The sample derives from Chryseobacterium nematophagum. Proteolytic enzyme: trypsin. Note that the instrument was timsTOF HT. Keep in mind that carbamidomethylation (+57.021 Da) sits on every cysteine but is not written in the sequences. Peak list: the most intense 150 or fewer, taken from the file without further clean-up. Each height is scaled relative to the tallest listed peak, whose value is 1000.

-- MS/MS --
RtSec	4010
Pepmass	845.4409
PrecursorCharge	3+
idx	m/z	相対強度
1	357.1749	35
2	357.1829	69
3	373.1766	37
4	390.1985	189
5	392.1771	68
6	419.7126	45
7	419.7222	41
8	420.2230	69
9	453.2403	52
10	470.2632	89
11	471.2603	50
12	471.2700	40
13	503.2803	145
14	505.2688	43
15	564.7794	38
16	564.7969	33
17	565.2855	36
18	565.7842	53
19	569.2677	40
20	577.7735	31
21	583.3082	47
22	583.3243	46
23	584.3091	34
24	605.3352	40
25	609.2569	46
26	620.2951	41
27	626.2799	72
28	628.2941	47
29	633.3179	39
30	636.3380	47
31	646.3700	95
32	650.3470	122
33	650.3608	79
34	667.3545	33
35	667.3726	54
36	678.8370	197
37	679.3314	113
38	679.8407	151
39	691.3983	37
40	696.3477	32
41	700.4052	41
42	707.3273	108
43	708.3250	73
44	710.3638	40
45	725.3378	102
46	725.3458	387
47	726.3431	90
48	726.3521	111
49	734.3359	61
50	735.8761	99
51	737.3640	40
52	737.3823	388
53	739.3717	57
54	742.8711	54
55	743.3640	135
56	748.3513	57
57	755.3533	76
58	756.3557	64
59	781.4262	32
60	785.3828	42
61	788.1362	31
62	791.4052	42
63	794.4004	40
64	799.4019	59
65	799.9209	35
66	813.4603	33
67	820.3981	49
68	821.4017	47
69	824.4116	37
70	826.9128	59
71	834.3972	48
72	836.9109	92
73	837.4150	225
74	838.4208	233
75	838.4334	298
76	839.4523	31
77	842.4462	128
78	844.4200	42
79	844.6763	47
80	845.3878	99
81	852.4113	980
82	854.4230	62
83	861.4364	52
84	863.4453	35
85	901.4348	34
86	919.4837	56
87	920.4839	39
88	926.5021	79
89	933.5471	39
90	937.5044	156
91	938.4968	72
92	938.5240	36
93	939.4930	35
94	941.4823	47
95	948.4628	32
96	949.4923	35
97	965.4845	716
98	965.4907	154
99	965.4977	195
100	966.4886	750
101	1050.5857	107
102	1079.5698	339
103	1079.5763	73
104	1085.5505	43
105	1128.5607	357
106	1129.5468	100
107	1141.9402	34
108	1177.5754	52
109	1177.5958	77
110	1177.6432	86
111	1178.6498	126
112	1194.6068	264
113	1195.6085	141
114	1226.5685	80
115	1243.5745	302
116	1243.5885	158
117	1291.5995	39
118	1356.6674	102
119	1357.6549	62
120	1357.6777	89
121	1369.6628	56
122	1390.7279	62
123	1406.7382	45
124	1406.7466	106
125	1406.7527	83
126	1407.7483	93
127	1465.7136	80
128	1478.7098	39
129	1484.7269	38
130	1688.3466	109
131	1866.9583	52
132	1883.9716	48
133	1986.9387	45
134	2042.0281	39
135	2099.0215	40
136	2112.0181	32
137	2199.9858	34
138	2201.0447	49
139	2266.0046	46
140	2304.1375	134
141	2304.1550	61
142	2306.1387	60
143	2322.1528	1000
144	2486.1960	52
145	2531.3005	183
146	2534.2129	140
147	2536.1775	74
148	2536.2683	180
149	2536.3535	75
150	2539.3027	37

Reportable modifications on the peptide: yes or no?
Nope.

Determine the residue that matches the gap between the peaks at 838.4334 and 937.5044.
The match is valine (V): gap 99.0710, residue mass 99.0684.

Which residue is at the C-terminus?
Lysine, i.e. K.

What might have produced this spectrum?
VIPIDENGVLQLDYLDSFLNEK, probability 0.99

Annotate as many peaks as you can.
[(357.17, "int(QLD)"), (373.18, "y3-NH3"), (390.20, "y3"), (470.26, "int(LQLD)"), (471.27, "int(LQLD) M+1"), (503.28, "y4"), (505.27, "int(LDYL)"), (564.78, "y9(2+)"), (565.29, "y9(2+) M+1"), (626.28, "int(PIDENG)"), (633.32, "y5-NH3"), (650.35, "y5"), (667.37, "b6"), (678.84, "y11(2+)"), (737.38, "y6"), (742.87, "y12(2+)"), (799.40, "y13(2+)"), (834.40, "y7-H2O"), (838.43, "b8"), (852.41, "y7"), (919.48, "b9-H2O"), (920.48, "b9-H2O M+1"), (937.50, "b9"), (948.46, "y8-NH3"), (965.49, "y8"), (1050.59, "b10"), (1128.56, "y9"), (1178.65, "b11"), (1226.57, "y10-NH3"), (1243.59, "y10"), (1356.67, "y11"), (1357.68, "y11 M+1"), (1406.75, "b13"), (1407.75, "b13 M+1"), (1484.73, "y12"), (1866.96, "b17-H2O"), (2112.02, "y18"), (2304.14, "y20-H2O"), (2322.15, "y20")]

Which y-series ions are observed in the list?
y3, y4, y5, y6, y7, y8, y9, y10, y11, y12, y13, y18 and y20.